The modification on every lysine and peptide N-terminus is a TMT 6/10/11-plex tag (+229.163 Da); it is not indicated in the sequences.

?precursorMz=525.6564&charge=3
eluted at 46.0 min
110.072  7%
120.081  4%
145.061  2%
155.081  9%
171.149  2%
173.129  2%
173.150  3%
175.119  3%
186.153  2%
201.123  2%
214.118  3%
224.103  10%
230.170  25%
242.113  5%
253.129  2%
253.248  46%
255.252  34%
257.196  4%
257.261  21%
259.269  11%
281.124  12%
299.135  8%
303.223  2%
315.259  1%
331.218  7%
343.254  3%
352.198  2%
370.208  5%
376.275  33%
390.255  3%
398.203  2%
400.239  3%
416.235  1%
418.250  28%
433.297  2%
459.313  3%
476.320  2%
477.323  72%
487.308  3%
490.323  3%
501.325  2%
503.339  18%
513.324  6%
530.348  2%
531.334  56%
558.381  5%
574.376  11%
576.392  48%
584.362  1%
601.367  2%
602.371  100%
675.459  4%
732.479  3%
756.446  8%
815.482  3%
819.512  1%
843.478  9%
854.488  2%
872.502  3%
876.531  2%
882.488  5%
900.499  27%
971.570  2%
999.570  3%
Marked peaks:
  145.06 internal GS
  155.08 internal PG
  173.13 internal SL-CO
  201.12 internal SL
  224.10 internal PGS-H2O
  230.17 whole tag
  242.11 internal PGS
  299.14 internal PGSG
  303.22 a1
  331.22 b1
  376.28 y1
  390.26 a2
  398.20 internal PGSGV
  400.24 b2-H2O
  418.25 b2
  459.31 y2-H2O
  477.32 y2
  503.34 a3
  513.32 b3-H2O
  531.33 b3
  558.38 y3-H2O
  574.38 a4
  576.39 y3
  584.36 b4-H2O
  602.37 b4
  675.46 y4
  732.48 y5
  756.45 b6
  815.48 a7
  819.51 y6
  843.48 b7
  872.50 a8
  876.53 y7
  882.49 b8-H2O
  900.50 b8
  971.57 a9
  999.57 b9
Match: TSLAPGSGVVTK
Estimated probability: 99%
Mods: only the fixed ones
Molecular formula: C64[13C]8H125N15[15N]2O21
Theoretical neutral mass: 1573.9445 Da
Backbone bonds with an ion: 11 of 11
Measured neutral mass: 1573.947 Da
Residues whose order the peaks leave open: none

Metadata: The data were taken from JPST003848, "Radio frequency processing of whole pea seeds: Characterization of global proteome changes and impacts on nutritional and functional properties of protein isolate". Sample: Lathyrus oleraceus subsp. oleraceus. Experimental condition: material: seed protein isolate. enzyme=trypsin. The instrument used was Q Exactive.